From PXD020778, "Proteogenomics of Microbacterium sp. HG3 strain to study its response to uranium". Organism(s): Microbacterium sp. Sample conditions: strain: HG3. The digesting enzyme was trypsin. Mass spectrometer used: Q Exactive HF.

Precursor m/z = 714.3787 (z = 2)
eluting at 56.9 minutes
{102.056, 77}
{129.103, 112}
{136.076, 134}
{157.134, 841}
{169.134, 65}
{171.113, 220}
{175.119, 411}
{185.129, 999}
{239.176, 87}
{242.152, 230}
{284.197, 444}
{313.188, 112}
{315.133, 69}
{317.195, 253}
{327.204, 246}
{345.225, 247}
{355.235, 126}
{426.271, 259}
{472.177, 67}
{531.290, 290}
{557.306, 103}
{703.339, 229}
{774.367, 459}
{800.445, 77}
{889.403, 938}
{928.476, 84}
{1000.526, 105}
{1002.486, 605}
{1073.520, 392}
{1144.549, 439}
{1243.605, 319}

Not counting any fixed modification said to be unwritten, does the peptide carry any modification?
The answer is no.

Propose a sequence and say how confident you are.
ALVAAIDAGDVDAAR (very high)

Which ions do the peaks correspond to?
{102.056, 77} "?"
{129.103, 112} "?"
{136.076, 134} "?"
{157.134, 841} "a(2)"
{169.134, 65} "?"
{171.113, 220} "VA internal"
{175.119, 411} "y(1)"
{185.129, 999} "b(2)"
{239.176, 87} "?"
{242.152, 230} "?"
{284.197, 444} "b(3)"
{313.188, 112} "?"
{315.133, 69} "?"
{317.195, 253} "y(3)"
{327.204, 246} "?"
{345.225, 247} "?"
{355.235, 126} "b(4)"
{426.271, 259} "b(5)"
{472.177, 67} "?"
{531.290, 290} "y(5)"
{557.306, 103} "?"
{703.339, 229} "y(7)"
{774.367, 459} "y(8)"
{800.445, 77} "?"
{889.403, 938} "y(9)"
{928.476, 84} "?"
{1000.526, 105} "?"
{1002.486, 605} "y(10)"
{1073.520, 392} "y(11)"
{1144.549, 439} "y(12)"
{1243.605, 319} "?"
Likely also present: AIGGEAEELPDGLR [z=2] - b(3) 242.15, y(3) 345.23, y(5) 557.31, y(8) 928.48